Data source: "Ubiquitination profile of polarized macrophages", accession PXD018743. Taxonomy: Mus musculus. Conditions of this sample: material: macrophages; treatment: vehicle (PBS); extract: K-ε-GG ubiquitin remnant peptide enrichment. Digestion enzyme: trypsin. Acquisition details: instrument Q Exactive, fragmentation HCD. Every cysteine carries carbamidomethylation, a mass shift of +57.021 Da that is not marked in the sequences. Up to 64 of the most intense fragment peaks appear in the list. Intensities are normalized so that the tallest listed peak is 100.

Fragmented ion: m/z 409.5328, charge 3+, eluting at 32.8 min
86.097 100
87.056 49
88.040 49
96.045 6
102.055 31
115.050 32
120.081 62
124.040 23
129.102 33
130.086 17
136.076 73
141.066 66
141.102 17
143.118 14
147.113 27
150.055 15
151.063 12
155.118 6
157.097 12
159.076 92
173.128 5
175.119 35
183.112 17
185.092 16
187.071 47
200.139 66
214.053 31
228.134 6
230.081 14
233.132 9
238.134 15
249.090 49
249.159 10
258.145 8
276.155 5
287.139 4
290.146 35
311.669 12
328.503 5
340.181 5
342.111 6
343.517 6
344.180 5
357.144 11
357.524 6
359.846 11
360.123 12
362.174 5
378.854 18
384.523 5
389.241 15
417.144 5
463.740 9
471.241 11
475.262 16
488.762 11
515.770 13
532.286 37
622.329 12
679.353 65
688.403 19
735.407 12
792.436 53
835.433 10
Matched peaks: imm L/I = 86.10, imm D = 88.04, imm E = 102.06, imm F = 120.08, a2 = 159.08, y1 = 175.12, b2 = 187.07, y2 = 290.15, y4^2 = 340.18, TM[Oxidation]I internal = 362.17, b4-H2O = 417.14, y3 = 532.29, y4 = 679.35, y5 = 792.44
Ranking:
1. GETM[Oxidation]IFK[GG]DR (confident)
Intensity explained: 41% | Bond coverage: 6 of 8 | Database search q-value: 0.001 | Protein match: Collagenase 3 (Mmp13, P33435) | Protein positions: 299-307 | Taxon: Mus musculus